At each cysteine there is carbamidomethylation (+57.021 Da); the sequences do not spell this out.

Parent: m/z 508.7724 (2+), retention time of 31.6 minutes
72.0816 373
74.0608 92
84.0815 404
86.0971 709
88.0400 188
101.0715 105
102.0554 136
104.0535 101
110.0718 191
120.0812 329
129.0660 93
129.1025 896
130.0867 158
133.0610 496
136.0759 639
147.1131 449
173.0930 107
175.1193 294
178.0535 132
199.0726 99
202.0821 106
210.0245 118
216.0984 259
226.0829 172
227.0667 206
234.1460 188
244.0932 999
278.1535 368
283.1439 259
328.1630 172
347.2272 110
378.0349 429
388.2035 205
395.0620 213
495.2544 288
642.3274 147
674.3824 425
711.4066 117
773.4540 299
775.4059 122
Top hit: DQVGGNVISK
Conf.: 99%
Molecular formula: C42H73N13O16
Calculated mass: 1015.5298 Da
Precursor error: +0.4 ppm
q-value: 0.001
Source protein: Protoporphyrinogen oxidase (PPX, D7FU83)
Position in protein: 93-102
Taxon: Ectocarpus siliculosus
Identified fragments:
72.0816 Imm-V
84.0815 Imm-K-NH3
86.0971 Imm-L/I
88.0400 a1+
101.0715 Imm-Q
129.1025 y1-H2O+
130.0867 y1-NH3+
147.1131 y1+
216.0984 a2+
226.0829 b2-H2O+
227.0667 b2-NH3+
234.1460 y2+
244.0932 b2+
328.1630 VGGN internal
347.2272 y3+
674.3824 y7+
773.4540 y8+

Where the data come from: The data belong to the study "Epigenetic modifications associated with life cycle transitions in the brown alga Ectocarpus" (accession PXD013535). Biological source: Ectocarpus siliculosus. The sample: strain: Ec32; material: histones from isolated nuclei; extract: acid-extracted histones, SDS-PAGE gel band, protease digest. Peptides were generated by digestion with trypsin. Data were collected with HCD fragmentation on Q Exactive HF-X.